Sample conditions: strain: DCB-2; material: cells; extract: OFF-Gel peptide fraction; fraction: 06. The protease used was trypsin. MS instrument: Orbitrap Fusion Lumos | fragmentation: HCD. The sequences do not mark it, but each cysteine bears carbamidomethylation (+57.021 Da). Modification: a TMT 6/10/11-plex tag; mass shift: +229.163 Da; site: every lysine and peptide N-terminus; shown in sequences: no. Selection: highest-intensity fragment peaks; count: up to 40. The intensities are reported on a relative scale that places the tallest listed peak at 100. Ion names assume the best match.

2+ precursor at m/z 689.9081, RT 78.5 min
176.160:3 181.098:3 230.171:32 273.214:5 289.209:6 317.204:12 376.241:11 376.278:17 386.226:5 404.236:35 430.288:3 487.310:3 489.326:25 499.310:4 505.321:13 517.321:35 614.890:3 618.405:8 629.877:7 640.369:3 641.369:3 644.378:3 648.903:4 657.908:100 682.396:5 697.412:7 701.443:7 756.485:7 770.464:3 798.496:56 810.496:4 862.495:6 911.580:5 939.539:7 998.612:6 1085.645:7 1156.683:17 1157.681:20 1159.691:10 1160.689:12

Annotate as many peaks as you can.
m/z 376.278: y1 +K
m/z 505.321: y2 +E
m/z 618.405: y3 +I
m/z 862.495: y5 +PM[Oxidation]
m/z 317.204: b1 +S
m/z 404.236: b2 +S
m/z 517.321: b3 +L
m/z 487.310: y2-H2O
m/z 701.443: y4-CH4SO
m/z 798.496: y5-CH4SO
m/z 911.580: y6-CH4SO
m/z 998.612: y7-CH4SO
m/z 386.226: b2-H2O
m/z 499.310: b3-H2O
m/z 697.412: b5-CH4SO
m/z 810.496: b6-CH4SO
m/z 939.539: b7-CH4SO
m/z 289.209: a1
m/z 376.241: a2
m/z 489.326: a3
m/z 657.908: precursor-CH4SO 2+
m/z 230.171: whole tag

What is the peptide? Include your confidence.
1. SSLPM[Oxidation]IEK [secure, 99%]

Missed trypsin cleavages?
No site was missed.

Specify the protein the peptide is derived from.
Ribosome-recycling factor (frr, B8FRG2), residues 73 to 80.

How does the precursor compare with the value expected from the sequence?
Using the theoretical m/z of 689.9044, one obtains an error of +5.3 ppm.